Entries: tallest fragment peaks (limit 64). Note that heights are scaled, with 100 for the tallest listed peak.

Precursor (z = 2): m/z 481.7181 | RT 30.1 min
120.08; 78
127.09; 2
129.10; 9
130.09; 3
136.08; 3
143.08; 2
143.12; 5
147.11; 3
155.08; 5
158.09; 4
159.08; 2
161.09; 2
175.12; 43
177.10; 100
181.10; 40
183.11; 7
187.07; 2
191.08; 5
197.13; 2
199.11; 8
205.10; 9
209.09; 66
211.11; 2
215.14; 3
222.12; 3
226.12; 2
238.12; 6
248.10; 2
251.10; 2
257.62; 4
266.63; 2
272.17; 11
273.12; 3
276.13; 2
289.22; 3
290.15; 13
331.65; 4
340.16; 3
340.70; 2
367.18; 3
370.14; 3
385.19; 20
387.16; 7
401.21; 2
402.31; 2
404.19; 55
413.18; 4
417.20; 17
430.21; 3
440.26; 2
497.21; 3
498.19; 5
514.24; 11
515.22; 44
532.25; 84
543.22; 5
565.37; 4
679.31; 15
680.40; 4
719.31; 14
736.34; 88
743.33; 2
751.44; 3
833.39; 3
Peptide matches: {"EPGFQNDR": "very strong, 99%"}
Modifications: none
Molecular formula: C40H59N13O15
Calculated mass: 961.4254 Da
Intensity explained: 79%
Bond coverage: 7 of 7
Taxon: Marchantia polymorpha
Neutral mass: 961.422 Da
Stretches of unproven order: none
Fragment assignments: 177.10 is GF-CO internal, 736.34 is y6, 532.25 is y4, 120.08 is immonium F, 209.09 is b2-H2O, 404.19 is y3, 515.22 is y4-NH3, 175.12 is y1, 417.20 is y7(2+), 679.31 is y5, 719.31 is y6-NH3, 290.15 is y2, 514.24 is y4-H2O, 205.10 is GF internal, 199.11 is a2, 387.16 is y3-NH3, 155.08 is PG internal, 158.09 is y1-NH3, 331.65 is y5-NH3(2+), 413.18 is b4-H2O, 257.62 is y4-H2O(2+), 833.39 is y7, 273.12 is y2-NH3, 430.21 is PGFQ internal, 340.16 is y5(2+), 127.09 is PG-CO internal, 276.13 is FQ internal, 266.63 is y4(2+)

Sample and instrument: Species: Marchantia polymorpha. Proteolysis was carried out with trypsin. Run on Orbitrap Exploris 480, fragmented with HCD.